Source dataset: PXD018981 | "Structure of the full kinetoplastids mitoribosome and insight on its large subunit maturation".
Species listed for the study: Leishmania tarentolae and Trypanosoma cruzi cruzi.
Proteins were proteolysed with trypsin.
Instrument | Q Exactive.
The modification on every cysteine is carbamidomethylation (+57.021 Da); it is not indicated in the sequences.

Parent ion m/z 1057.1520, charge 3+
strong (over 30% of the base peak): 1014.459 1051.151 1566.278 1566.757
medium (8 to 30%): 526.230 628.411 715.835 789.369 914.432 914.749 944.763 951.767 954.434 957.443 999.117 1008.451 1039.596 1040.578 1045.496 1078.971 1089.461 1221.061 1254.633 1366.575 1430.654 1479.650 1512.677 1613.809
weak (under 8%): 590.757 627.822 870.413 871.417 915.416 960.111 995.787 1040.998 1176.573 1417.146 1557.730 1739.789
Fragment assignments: y8 914.432, y12 1366.575, y13 +L 1479.650, y15 +FI 1739.789, y15++ 870.413, y18++ +NKV 1040.998, y20++ +RD 1176.573, y24+++ 957.443, y25+++ +D 995.787, b9 1089.461, b12 +NKV 1430.654, b12++ 715.835, b13++ +F 789.369, b17++ 1014.459, b18++ +E 1078.971, b21++ +VGQ 1221.061, precursor-H2O+++ 1051.151
First choice: ALDEEMERDNKVFILGEEVGQYQGAYK plus a calcium ion in place of two protons (+37.947 Da), site not determined
P(correct): 0.40